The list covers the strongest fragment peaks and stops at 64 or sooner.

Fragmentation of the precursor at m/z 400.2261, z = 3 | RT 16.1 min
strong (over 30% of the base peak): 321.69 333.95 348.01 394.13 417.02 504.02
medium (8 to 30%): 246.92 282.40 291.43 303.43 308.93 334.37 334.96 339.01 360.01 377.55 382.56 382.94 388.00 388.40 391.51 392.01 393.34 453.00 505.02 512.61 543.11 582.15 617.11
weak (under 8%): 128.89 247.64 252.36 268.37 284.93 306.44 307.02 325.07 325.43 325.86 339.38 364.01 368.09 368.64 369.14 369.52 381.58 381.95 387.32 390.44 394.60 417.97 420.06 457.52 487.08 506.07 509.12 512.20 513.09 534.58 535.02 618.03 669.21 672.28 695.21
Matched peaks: b5 2+ at 291.43; y6 2+ at 308.93; b6-H2O 2+ at 339.01; b6 2+ at 348.01; y3 at 360.01; b3 at 381.95; b7-H2O 2+ at 382.56; b7 2+ at 391.51; prec-H2O 3+ at 394.13; y4 at 417.02; y4 isotope at 417.97; b4 at 453.00; y9 2+ at 457.52; y5 at 504.02; y5 isotope at 505.02; b10 2+ or y10-H2O 2+ at 512.61; b5 at 582.15; y6 at 617.11; y6 isotope at 618.03; b6 at 695.21
Sequence: RKPAELSGGQR (very high, 99%)
Calculated mass: 1197.6578 Da | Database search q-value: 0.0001 | Precursor neutral mass: 1197.656 Da | Residues the ladder does not order: R1-K2, G9-R11

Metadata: The sample material stems from Rhizobium cf. leguminosarum. Sample details: material: whole cell lysate; treatment: sulfoquinovose. Peptides were produced with trypsin as the protease. The measurements used LTQ Orbitrap Elite as the mass spectrometer and CID for fragmentation. Low-resolution MS/MS; allow 0.5 m/z on fragment masses.